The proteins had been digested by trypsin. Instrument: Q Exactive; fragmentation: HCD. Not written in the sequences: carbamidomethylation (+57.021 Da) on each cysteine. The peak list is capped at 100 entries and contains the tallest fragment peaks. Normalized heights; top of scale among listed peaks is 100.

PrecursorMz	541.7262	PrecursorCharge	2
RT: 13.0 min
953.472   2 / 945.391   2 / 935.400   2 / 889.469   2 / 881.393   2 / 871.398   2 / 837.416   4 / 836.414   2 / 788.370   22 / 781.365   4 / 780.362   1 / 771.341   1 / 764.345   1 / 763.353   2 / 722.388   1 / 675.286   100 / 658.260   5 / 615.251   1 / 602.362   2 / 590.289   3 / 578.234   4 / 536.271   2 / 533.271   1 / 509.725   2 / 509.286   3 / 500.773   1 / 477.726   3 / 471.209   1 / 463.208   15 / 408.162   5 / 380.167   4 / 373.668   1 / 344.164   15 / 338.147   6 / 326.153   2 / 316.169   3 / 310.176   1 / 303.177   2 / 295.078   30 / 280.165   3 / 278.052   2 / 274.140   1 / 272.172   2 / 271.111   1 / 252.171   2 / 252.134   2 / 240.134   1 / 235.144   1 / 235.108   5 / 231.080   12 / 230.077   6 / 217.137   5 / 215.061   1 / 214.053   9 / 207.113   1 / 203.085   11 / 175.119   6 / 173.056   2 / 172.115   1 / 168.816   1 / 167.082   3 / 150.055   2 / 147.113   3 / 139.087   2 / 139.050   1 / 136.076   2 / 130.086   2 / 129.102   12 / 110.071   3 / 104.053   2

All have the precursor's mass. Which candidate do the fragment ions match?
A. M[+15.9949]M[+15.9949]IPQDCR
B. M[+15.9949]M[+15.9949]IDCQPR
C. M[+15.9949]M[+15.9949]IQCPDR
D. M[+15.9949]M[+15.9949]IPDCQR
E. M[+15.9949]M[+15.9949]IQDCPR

Answer: D
Matched b and y fragment ions: 8 for A, 8 for B, 7 for C, 10 for D and 8 for E.

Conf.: 99%
Interpreted peaks: 175.119 -> y1, 303.177 -> y2, 463.208 -> y3, 578.234 -> y4, 675.286 -> y5, 338.147 -> y5²⁺, 788.370 -> y6, 935.400 -> y7, 295.078 -> b2, 408.162 -> b3, 658.260 -> y5-NH3, 771.341 -> y6-NH3, 231.080 -> b2-CH4SO, 344.164 -> b3-CH4SO, 380.167 -> a3, 509.725 -> precursor-CH4SO²⁺, 104.053 -> imm. M